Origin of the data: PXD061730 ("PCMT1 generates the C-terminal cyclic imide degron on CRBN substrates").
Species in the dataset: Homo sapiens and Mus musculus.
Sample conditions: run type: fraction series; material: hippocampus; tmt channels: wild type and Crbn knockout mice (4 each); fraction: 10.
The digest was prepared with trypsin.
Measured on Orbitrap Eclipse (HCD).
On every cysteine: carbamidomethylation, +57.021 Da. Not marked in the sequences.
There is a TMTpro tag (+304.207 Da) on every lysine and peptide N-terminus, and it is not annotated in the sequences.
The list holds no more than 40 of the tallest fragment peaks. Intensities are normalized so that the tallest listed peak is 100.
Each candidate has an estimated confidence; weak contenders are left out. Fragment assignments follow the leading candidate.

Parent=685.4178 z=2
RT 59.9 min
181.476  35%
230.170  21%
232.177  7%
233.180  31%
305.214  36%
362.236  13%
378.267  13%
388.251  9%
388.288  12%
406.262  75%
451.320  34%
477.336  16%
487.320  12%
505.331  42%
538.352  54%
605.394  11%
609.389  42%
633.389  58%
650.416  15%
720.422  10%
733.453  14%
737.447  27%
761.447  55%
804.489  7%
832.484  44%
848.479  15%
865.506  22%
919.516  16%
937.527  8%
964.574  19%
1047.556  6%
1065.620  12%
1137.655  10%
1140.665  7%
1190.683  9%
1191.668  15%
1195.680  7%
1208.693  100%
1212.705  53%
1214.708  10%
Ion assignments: 451.320 -> y1+ +K, 538.352 -> y2+ +S, 609.389 -> y3+ +A, 737.447 -> y4+ +Q, 865.506 -> y5+ +Q, 964.574 -> y6+ +V, 406.262 -> b1+ +T, 505.331 -> b2+ +V, 633.389 -> b3+ +Q, 761.447 -> b4+ +Q, 832.484 -> b5+ +A, 919.516 -> b6+ +S, 720.422 -> y4-NH3+, 848.479 -> y5-NH3+, 487.320 -> b2-H2O+, 378.267 -> a1+, 477.336 -> a2+, 605.394 -> a3+, 733.453 -> a4+, 804.489 -> a5+, 305.214 -> intact tag
Leading candidate: TVQQASK
Assignment confidence: near certain
Modifications: only the fixed ones
Elemental formula: C47[13C]14H106N12[15N]4O18
Error: -0.8 ppm
From protein: Latexin (Lxn, P70202)
Protein's organism: Mus musculus
Neutral mass: 1368.821 Da
Specificity: one end was not made by the enzyme